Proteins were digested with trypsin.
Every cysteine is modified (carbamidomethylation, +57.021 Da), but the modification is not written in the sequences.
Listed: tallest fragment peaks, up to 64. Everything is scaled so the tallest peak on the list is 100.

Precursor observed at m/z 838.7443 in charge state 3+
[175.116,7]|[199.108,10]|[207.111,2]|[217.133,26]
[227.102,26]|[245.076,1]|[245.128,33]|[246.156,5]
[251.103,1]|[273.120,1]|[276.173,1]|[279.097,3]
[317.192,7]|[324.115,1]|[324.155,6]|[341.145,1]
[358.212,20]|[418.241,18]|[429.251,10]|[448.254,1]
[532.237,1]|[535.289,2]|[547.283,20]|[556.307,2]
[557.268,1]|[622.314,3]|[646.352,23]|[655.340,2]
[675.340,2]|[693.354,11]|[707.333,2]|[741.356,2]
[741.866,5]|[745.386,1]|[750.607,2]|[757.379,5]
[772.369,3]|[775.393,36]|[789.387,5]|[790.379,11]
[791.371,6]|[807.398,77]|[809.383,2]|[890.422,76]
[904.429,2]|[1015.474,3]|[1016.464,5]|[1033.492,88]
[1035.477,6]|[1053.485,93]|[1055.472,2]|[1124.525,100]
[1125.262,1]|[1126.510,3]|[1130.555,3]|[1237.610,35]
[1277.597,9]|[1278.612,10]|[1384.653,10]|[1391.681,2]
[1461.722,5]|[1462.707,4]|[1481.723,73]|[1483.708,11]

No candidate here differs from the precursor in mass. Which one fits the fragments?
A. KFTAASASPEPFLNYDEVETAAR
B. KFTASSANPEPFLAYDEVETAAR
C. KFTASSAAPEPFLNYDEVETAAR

It is B, KFTASSANPEPFLAYDEVETAAR.

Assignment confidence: high
Peak labels: y1 175.12, int PE-CO 199.11, int PF-CO 217.13, int PE 227.10, int DE 245.08, int PF 245.13, y2 246.16, int YD-CO 251.10, int SAN 273.12, b2 276.17, int YD 279.10, y3 317.19, int PEP 324.16, int NPE 341.15, int PFL 358.21, y4 418.24, int PFLA 429.25, b4 448.25, b5 535.29, y5 547.28, b11-NH3 2+ 557.27, b6 622.31, y6 646.35, int PEPFLA 655.34, b7-H2O 675.34, b7 693.35, y13 2+ 741.36, y7-H2O 757.38, y7 775.39, b8-H2O 789.39, b8-NH3 790.38, b8 807.40, y8 890.42, b10-H2O 1015.47, b10-NH3 1016.46, b10 1033.49, y9-H2O 1035.48, y9 1053.49, y10 1124.53, b21-NH3 2+ 1126.51, b11 1130.56, y11 1237.61, b12 1277.60, y12 1384.65, b14 1461.72, y13 1481.72